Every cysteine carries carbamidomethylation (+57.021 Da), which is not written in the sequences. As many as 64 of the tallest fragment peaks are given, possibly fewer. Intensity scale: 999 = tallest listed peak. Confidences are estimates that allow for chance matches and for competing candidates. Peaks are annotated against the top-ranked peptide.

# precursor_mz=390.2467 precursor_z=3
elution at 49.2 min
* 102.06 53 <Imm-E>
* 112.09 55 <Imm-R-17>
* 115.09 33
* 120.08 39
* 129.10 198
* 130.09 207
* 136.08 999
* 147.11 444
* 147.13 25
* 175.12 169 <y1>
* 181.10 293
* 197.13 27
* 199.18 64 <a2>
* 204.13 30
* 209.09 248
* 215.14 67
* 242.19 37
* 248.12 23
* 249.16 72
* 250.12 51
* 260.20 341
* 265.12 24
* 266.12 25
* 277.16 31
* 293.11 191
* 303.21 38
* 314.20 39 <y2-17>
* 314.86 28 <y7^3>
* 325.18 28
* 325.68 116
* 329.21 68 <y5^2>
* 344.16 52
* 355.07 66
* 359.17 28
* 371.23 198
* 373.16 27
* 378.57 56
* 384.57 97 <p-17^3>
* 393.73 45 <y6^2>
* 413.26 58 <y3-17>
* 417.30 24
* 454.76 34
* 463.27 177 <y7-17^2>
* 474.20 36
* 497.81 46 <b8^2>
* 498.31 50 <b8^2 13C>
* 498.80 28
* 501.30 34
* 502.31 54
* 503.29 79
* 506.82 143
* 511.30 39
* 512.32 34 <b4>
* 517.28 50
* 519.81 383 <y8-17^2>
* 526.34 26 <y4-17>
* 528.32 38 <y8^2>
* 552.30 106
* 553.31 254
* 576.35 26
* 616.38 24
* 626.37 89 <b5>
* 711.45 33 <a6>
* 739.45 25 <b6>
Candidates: {"LIRENLVRR": "confident, 99%"}
Elemental formula: C50H93N19O13; Error: -1.5 ppm; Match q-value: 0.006

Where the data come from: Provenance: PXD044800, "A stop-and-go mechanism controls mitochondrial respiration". Species of origin: Saccharomyces cerevisiae. Conditions of this sample: material: mitochondria. The proteins had been digested by trypsin. Recorded on Orbitrap Exploris 480.